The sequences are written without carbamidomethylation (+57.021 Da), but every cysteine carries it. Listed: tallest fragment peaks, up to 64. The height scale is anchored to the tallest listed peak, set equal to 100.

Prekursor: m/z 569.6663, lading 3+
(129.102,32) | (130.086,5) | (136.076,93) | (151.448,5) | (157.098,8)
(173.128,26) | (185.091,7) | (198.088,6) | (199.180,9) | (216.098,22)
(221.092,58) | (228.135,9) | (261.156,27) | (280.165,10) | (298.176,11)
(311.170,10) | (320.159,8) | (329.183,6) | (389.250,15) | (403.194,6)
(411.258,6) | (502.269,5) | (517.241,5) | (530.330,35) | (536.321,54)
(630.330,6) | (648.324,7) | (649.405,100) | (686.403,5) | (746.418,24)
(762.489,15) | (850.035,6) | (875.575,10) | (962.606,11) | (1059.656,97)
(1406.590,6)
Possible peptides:
1. YGVQSIPSLIIFKGGK [confident]
Modifications: none
Molecular formula: C81H131N19O21
Monoisotopic mass: 1705.9767 Da
Explained intensity: 87%
Backbone bonds with an ion: 10 of 15
Protein: Thioredoxin (trxA2, A0A060HW80)
Protein positions: 74-89
Precursor neutral mass: 1705.977 Da
Assigned peaks: {"129.102": "y1-H2O", "130.086": "y1-NH3", "136.076": "Imm-Y", "157.098": "int. GV", "185.091": "int. PS", "198.088": "int. QS-H2O", "216.098": "int. QS", "221.092": "b2", "228.135": "int. VQ", "261.156": "y3", "280.165": "int. SIP-H2O", "298.176": "int. SIP", "311.170": "int. QSI-H2O", "320.159": "b3", "329.183": "int. QSI", "389.250": "y4", "411.258": "int. IPSL", "517.241": "b5-H2O", "530.330": "y10^2+", "536.321": "y5", "630.330": "b6-H2O", "649.405": "y6", "762.489": "y7", "875.575": "y8", "962.606": "y9", "1059.656": "y10"}

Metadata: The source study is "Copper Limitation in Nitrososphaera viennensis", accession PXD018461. Taxonomy: Nitrososphaera viennensis EN76. The protease here was trypsin. Spectra from Q Exactive Plus. Fragment m/z values are singly charged equivalents where a charge could be assigned, and as recorded otherwise.